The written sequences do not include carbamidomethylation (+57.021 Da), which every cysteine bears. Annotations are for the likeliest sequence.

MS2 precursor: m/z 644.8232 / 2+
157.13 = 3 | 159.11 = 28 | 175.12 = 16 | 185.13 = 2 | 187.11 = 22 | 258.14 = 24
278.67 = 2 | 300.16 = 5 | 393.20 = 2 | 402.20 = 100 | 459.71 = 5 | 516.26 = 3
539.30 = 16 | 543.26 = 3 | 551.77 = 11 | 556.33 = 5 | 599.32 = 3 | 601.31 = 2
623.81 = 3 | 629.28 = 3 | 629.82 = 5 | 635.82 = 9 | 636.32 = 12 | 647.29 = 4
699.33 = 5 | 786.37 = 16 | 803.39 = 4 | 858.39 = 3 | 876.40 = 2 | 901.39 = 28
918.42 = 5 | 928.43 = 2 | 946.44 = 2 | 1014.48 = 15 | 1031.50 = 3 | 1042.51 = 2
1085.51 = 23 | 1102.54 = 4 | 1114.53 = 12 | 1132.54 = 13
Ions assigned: 175.12 = y1 +R, 556.33 = y4 +PQR, 803.39 = y6 +SC, 402.20 = y6^2, 918.42 = y7 +D, 459.71 = y7^2, 1031.50 = y8 +L, 516.26 = y8^2, 1102.54 = y9 +A, 551.77 = y9^2, 601.31 = y10^2 +V, 187.11 = b2 +SV, 258.14 = b3 +A, 1114.53 = b10, 539.30 = y4-17, 699.33 = y5-17, 786.37 = y6-17, 393.20 = y6-18^2, 901.39 = y7-17, 1014.48 = y8-17, 1085.51 = y9-17, 543.26 = y9-17^2, 159.11 = a2, 635.82 = precursor-18^2, 636.32 = precursor-17^2, 157.13 = internal AL-28, 185.13 = internal AL, 300.16 = internal ALD
Hits:
1) SVALDSCPQRR 99%
Formula: C51H89N19O18S
Error: -2.7 ppm
Intensity explained: 90%
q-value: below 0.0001
Protein: Small ribosomal subunit protein uS12 (rpsL, A5FMY5)
Residues: 21-31
Protein's organism: Flavobacterium johnsoniae
Observed mass: 1287.632 Da
Residues the ladder does not order: S6-C7, P8-R10

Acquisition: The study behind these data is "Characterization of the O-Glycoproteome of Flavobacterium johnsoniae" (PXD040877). The biological source of the sample is Flavobacterium johnsoniae UW101. The sample: strain: UW101; extract: SDS-PAGE gel bands, trypsin digest. Digestion protease: trypsin. The mass spectrometer used for acquisition was Orbitrap Fusion Lumos.